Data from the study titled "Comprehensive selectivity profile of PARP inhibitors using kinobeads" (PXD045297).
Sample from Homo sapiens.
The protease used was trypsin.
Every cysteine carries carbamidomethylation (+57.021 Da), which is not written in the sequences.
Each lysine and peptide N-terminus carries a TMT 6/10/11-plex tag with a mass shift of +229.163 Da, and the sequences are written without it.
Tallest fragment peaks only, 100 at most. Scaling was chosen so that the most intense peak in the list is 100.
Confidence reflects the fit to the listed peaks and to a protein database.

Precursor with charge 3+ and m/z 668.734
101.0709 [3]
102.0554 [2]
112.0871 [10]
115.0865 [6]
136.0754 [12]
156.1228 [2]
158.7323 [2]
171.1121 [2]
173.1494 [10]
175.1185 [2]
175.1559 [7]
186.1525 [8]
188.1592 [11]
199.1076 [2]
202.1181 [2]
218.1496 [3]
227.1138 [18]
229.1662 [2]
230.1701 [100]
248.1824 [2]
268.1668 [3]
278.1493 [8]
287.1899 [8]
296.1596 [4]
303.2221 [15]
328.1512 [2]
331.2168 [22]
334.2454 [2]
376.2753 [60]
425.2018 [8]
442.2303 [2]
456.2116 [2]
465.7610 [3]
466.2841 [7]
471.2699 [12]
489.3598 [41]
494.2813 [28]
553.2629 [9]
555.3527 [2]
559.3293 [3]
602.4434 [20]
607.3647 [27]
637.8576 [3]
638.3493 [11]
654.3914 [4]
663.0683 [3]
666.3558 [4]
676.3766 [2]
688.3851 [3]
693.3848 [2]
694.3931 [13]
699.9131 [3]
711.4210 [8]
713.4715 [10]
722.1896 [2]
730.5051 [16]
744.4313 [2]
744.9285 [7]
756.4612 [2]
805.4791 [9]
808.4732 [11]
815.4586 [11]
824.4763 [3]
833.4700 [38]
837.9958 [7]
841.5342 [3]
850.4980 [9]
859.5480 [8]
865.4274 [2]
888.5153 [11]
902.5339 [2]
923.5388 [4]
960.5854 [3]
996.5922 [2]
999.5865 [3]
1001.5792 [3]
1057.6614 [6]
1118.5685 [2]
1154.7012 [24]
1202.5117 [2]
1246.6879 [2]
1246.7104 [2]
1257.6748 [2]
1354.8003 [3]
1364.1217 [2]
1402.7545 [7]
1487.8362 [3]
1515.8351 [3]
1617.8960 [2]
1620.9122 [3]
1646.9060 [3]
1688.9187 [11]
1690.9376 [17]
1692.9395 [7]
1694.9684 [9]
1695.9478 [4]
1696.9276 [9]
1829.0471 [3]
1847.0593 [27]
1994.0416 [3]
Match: TYLSRPPTEQLLK, 99%
Chemical formula: C86[13C]8H156N20[15N]2O25
Explained intensity: 61%
Taxon: Homo sapiens
Measured neutral mass: 2003.180 Da
Fragment matches: 376.2753 (y1 +K), 489.3598 (y2 +L), 602.4434 (y3 +L), 730.5051 (y4 +Q), 859.5480 (y5 +E), 960.5854 (y6 +T), 1154.7012 (y8 +PP), 331.2168 (b1 +T), 494.2813 (b2 +Y), 607.3647 (b3 +L), 694.3931 (b4 +S), 850.4980 (b5 +R), 637.8576 (b9(2+)), 1402.7545 (b10 +Q), 1515.8351 (b11 +L), 713.4715 (y4-NH3), 841.5342 (y5-H2O), 676.3766 (b4-H2O), 833.4700 (b5-NH3), 465.7610 (b6-NH3(2+)), 1257.6748 (b9-NH3), 303.2221 (a1), 466.2841 (a2), 1487.8362 (a11), 663.0683 (precursor-NH3(3+)), 171.1121 (int. PT-CO), 199.1076 (int. PT), 278.1493 (int. PPT-H2O), 296.1596 (int. PPT), 328.1512 (int. PTE), 425.2018 (int. PPTE), 456.2116 (int. PTEQ), 553.2629 (int. PPTEQ), 101.0709 (imm(Q)), 102.0554 (imm(E)), 112.0871 (imm(R-NH3)), 136.0754 (imm(Y)), 230.1701 (whole tag)